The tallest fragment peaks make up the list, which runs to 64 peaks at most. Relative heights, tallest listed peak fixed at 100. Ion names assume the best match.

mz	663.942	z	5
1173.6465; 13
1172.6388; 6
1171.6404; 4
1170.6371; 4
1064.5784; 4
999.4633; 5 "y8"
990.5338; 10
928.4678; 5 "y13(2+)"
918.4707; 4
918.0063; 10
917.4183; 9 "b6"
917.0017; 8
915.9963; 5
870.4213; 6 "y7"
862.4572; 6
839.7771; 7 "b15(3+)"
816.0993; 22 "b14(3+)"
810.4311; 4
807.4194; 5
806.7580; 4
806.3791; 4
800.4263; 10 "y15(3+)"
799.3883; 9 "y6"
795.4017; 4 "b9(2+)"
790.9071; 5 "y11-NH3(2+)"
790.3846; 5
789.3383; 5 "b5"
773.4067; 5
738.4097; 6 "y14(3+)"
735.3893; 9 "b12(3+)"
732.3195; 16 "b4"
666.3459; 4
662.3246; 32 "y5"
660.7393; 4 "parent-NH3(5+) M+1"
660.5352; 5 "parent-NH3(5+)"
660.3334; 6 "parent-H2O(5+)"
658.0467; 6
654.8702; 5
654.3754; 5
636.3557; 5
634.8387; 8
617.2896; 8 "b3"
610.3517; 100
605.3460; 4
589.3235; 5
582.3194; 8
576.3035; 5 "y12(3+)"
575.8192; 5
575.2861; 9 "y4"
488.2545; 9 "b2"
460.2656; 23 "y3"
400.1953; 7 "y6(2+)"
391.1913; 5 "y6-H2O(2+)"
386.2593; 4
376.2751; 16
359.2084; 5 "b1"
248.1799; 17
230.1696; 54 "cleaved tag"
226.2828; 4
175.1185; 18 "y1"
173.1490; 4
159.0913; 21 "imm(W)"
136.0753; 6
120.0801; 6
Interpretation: (tmt)-EEEDGQWK(tmt)EEQK(tmt)LEAHSDWVR [0.99]
Modified residues: a TMT 6/10/11-plex tag on the N-terminus, a TMT 6/10/11-plex tag on K8 and a TMT 6/10/11-plex tag on K12
Theoretical neutral mass: 3314.6776 Da
Cleavages seen: 17 of 20
Taxon: Homo sapiens
Precursor neutral mass: 3314.674 Da
Order taken from the database: E10-K12, W19-V20

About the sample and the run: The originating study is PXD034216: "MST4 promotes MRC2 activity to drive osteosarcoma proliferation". Organism(s): Homo sapiens. Sample details: strain: SaOS-2; material: osteosarcoma cells; tmt mix: MST4 overexpression and empty vector control, three replicates each. Proteolytic enzyme: trypsin. The spectra come from Orbitrap Fusion, and fragmentation was by HCD.